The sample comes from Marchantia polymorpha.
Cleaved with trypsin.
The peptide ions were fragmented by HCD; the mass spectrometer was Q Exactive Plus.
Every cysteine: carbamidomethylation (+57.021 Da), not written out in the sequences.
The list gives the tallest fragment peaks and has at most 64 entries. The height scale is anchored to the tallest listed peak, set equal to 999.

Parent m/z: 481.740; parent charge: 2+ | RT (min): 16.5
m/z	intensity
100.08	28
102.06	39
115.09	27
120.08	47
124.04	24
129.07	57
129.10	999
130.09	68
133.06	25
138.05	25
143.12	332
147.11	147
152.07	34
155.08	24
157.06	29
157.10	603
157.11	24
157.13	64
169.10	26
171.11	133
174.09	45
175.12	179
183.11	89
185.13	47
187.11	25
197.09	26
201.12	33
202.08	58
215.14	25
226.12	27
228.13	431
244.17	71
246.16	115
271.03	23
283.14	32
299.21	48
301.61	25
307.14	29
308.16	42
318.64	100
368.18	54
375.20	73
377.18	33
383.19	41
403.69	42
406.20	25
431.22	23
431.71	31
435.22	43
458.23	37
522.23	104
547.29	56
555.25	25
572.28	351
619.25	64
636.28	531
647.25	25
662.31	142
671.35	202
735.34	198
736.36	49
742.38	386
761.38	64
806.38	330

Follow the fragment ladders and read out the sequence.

Since the precursor at m/z 481.740 has charge 2+, its neutral mass is 961.465 Da.

Starting from water plus a proton (19.018), the y series reads from the C-terminus:
y1 175.12: +156.10 = R
y2 246.16: +71.04 = A
y3 375.20: +129.04 = E
y4 522.23: +147.03 = M(+15.99)
y5 636.28: +114.05 = N
y6 735.34: +99.06 = V
y7 806.38: +71.04 = A
Last y ion to whole peptide (MH+): 156.09 = possibly R, or G + V (order not shown)

b ions read from the N-terminal end; the starting point is a proton (1.007):
b? 157.10: +156.09 = possibly R, or G + V (order not shown)
b? 228.13: +71.03 = A

Result: [156.09]AVNM[+15.9949]EAR, incomplete where a mass is shown.

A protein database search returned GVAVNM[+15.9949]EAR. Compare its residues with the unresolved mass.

- GV: calculated 156.090, observed 156.09
Whole peptide: calculated 961.465 Da, measured 961.465.

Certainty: very high, 99%
Peak annotations:
102.06  E immonium
129.10  a2+
143.12  int. VA-CO
157.10  b2+
157.11  y1-H2O+
171.11  int. VA
175.12  y1+
228.13  b3+
246.16  y2+
318.64  y5++
368.18  y6++
375.20  y3+
403.69  y7++
522.23  y4+
572.28  y5-CH4SO+
619.25  y5-NH3+
636.28  y5+
671.35  y6-CH4SO+
735.34  y6+
742.38  y7-CH4SO+
806.38  y7+